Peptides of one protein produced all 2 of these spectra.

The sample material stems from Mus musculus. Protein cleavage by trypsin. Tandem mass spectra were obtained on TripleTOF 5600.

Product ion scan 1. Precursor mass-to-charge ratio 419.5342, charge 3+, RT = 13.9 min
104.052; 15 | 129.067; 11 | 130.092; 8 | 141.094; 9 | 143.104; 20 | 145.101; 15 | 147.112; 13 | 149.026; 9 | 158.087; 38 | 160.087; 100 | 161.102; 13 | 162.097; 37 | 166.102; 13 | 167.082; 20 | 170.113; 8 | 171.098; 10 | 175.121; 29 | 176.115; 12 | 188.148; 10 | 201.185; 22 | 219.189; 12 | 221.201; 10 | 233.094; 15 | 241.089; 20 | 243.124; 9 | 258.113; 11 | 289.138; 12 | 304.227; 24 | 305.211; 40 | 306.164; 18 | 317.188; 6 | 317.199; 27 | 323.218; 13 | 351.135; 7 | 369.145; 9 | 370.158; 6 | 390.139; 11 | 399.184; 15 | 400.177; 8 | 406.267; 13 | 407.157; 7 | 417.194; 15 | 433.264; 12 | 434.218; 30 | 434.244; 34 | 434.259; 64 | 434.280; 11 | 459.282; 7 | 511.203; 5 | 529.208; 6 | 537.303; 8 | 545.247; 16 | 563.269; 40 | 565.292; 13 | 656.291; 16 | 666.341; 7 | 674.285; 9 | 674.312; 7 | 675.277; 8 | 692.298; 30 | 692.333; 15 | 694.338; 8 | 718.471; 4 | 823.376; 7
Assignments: 175.121 -> y1 +R, 306.164 -> y2 +M, 434.218 -> y3 +Q, 563.269 -> y4 +E, 692.298 -> y5 +E, 434.259 -> b1 +[iTRAQ8plex]-E, 565.292 -> b2 +M, 694.338 -> b3 +E, 823.376 -> b4 +E, 289.138 -> y2-NH3, 417.194 -> y3-NH3, 545.247 -> y4-H2O, 674.285 -> y5-H2O, 675.277 -> y5-NH3, 406.267 -> a1, 537.303 -> a2, 666.341 -> a3, 104.052 -> imm. M, 305.211 -> tag ion
Interpretation: [iTRAQ8plex]-EMEEQMR, probability 99%

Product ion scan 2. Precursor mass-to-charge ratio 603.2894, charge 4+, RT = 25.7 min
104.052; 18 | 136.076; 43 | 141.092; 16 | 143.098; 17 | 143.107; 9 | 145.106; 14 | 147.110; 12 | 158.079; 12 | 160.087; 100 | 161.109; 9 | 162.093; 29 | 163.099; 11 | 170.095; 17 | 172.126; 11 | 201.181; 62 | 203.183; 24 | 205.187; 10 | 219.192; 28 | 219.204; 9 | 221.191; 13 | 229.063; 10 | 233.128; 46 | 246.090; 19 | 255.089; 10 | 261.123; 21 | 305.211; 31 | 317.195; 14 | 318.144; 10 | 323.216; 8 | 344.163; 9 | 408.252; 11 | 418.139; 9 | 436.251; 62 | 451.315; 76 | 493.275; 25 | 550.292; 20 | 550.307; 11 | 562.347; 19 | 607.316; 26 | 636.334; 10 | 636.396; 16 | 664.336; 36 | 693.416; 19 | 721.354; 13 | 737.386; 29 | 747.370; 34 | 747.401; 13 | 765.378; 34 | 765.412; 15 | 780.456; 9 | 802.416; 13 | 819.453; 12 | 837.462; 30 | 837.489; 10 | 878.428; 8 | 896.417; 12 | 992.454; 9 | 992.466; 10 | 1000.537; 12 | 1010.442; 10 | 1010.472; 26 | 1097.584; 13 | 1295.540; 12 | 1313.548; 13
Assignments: 451.315 -> y1 +K[iTRAQ8plex], 636.396 -> y3 +GQ, 693.416 -> y4 +G, 780.456 -> y5 +S, 837.462 -> y6 +G, 1000.537 -> y7 +Y, 1097.584 -> y8 +P, 436.251 -> b1 +[iTRAQ8plex]-M, 493.275 -> b2 +G, 550.292 -> b3 +G, 607.316 -> b4 +G, 664.336 -> b5 +G, 765.378 -> b6 +T, 896.417 -> b7 +M, 1010.472 -> b8 +N, 1313.548 -> b11 +MGD, 562.347 -> y2-NH3, 819.453 -> y6-H2O, 747.370 -> b6-H2O, 878.428 -> b7-H2O, 992.454 -> b8-H2O, 1295.540 -> b11-H2O, 408.252 -> a1, 737.386 -> a6, 233.128 -> int(PY-CO), 246.090 -> int(MN), 261.123 -> int(PY), 318.144 -> int(PYG), 418.139 -> int(NMGD), 104.052 -> imm. M, 136.076 -> imm. Y, 305.211 -> tag ion
Interpretation: [iTRAQ8plex]-MGGGGTMNMGDPYGSGGQK[iTRAQ8plex], probability 99%

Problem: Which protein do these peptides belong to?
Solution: Splicing factor, proline- and glutamine-rich (Sfpq, Q8VIJ6).

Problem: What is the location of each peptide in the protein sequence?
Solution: EMEEQMR (576-582), MGGGGTMNMGDPYGSGGQK (604-622).

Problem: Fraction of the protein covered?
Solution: 4%, that is 26 of 699 residues.